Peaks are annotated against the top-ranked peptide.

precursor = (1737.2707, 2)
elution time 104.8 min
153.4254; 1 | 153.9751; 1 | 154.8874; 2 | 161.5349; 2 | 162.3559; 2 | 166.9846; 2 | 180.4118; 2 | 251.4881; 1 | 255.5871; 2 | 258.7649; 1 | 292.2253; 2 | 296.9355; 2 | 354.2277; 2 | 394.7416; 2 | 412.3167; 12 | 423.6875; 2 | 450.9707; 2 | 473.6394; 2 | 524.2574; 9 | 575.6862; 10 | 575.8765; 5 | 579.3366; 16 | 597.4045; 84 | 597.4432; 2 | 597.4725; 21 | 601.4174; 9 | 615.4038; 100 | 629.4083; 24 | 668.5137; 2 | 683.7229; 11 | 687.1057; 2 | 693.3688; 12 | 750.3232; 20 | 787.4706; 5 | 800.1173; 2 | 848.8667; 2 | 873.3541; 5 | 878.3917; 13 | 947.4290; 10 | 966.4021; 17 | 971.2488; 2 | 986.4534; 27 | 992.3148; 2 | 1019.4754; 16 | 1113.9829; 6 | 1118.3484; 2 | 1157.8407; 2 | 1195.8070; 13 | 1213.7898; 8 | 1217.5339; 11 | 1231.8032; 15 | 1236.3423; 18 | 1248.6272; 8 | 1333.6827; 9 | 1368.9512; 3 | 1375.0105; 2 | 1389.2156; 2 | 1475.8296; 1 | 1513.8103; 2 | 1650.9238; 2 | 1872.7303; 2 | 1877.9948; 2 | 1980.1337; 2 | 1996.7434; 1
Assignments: y7+ at 873.3541, y8+ +I at 986.4534, b8+ at 878.3917, b12+ at 1248.6272, b9-H2O+ at 947.4290
Plausible peptides:
1. SNLFEDATSALVTGQSYENMVTEIMSMGYER (prob. 60%)
2. another sequence or form (prob. 40%)
Measured neutral mass: 3472.527 Da

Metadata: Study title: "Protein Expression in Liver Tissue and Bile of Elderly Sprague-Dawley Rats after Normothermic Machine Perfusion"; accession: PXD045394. The sample was obtained from Rattus norvegicus. Sample conditions: strain: Sprague-Dawley; material: liver tissue. Protease: trypsin. Acquisition instrument: impact II.